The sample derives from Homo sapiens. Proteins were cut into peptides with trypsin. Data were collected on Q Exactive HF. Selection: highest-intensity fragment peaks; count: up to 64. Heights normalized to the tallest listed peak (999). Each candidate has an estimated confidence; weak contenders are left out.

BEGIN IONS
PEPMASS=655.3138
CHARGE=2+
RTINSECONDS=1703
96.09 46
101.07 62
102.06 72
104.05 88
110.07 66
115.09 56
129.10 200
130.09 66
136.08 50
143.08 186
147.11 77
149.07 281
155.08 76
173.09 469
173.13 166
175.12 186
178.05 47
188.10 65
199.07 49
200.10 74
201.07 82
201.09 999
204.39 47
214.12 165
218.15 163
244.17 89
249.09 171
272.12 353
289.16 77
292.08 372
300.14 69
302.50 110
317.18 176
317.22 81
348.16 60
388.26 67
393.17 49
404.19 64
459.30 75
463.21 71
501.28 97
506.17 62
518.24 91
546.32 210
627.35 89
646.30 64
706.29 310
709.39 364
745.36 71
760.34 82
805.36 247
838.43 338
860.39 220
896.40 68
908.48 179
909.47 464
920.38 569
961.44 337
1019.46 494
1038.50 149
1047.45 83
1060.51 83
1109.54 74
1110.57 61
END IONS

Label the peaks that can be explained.
102.06: imm. E; 129.10: y1-18; 130.09: y1-17; 136.08: imm. Y; 147.11: y1; 173.09: a2; 201.09: b2; 218.15: y2; 272.12: b3; 317.22: y3; 388.26: y4; 393.17: int(YSAA); 459.30: y5; 546.32: y6; 709.39: y7; 838.43: y8; 909.47: y9; 1038.50: y10; 1109.54: y11

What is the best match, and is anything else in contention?
AEAQ[Deamidated]AQ[Deamidated]YSAAVAK, probability 99%